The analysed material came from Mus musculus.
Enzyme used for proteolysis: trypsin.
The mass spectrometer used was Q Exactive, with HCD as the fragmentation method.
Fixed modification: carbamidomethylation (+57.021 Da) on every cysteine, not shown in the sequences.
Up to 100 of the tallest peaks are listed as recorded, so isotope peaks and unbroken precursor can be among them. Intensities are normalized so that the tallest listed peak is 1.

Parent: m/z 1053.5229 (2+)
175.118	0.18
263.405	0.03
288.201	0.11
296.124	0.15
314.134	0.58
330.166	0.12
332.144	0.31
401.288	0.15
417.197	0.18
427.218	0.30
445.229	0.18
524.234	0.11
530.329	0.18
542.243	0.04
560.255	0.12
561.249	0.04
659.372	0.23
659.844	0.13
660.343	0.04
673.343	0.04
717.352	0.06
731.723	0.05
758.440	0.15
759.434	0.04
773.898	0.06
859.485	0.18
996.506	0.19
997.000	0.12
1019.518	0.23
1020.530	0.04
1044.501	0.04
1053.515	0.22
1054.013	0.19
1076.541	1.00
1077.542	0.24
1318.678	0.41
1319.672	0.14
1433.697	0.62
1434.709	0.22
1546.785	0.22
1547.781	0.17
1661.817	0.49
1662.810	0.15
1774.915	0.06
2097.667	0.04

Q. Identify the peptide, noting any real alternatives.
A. (+42.01)-TSTLDLDK(+114.04)GCTVEELLR
Confidence: 0.99

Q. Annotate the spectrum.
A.
175.118 y1 +R
288.201 y2 +L
401.288 y3 +L
530.329 y4 +E
659.372 y5 +E
758.440 y6 +V
859.485 y7 +T
1019.518 y8 +C
1076.541 y9 +G
1318.678 y10 +K(+114.04)
659.844 y10²⁺
1433.697 y11 +D
717.352 y11²⁺
1546.785 y12 +L
773.898 y12²⁺
1661.817 y13 +D
1774.915 y14 +L
332.144 b3 +(+42.01)-TST
445.229 b4 +L
560.255 b5 +D
673.343 b6 +L
314.134 b3-H2O
427.218 b4-H2O
542.243 b5-H2O
1053.515 parent²⁺
330.166 internal-TLD
417.197 internal-STLD
660.343 y10²⁺ isotope
1020.530 y8 isotope
1054.013 parent²⁺ isotope
1077.542 y9 isotope
1319.672 y10 isotope
1434.709 y11 isotope
1547.781 y12 isotope
1662.810 y13 isotope

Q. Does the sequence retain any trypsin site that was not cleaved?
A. Missed sites: 0.